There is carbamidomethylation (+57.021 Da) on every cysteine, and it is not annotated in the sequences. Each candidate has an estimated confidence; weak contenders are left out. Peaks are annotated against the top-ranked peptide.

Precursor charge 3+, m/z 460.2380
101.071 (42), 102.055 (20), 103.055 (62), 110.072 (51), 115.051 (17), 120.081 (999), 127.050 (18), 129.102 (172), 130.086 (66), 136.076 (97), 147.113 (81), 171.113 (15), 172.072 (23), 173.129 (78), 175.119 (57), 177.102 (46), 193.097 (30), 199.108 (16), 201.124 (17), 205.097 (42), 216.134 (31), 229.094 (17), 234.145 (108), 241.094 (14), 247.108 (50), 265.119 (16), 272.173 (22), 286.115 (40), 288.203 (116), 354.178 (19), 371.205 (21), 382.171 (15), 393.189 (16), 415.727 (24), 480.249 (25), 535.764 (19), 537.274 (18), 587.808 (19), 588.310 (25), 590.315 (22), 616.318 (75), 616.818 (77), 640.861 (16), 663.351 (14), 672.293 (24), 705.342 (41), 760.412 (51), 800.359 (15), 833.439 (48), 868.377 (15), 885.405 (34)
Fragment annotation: 147.113 = y1+, 234.145 = y2+, 590.315 = y5+, 705.342 = y6+, 833.439 = y7+, 587.808 = y11++, 616.318 = y12++, 205.097 = b2+, 129.102 = y1-H2O+, 130.086 = y1-NH3+, 216.134 = y2-H2O+, 177.102 = a2+, 115.051 = internal GG, 172.072 = internal GN, 173.129 = internal IS-CO, 201.124 = internal IS, 229.094 = internal GGN, 286.115 = internal GGGN, 102.055 = immonium E, 120.081 = immonium F, 588.310 = y11++ 13C, 616.818 = y12++ 13C
ID: FGGGNIKDENISK - 99%
Elemental formula: C59H95N17O21; Precursor error: +2.4 ppm; Share of listed intensity explained: 69%; Protein: Peptidyl-prolyl cis-trans isomerase (PANT1444_LOCUS4330, A0A7S0HGE2); Location: 132-144; Precursor neutral mass: 1377.692 Da

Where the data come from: Source organism: Phaeocystis antarctica. Cleavage enzyme: trypsin. Source instrument: Q Exactive.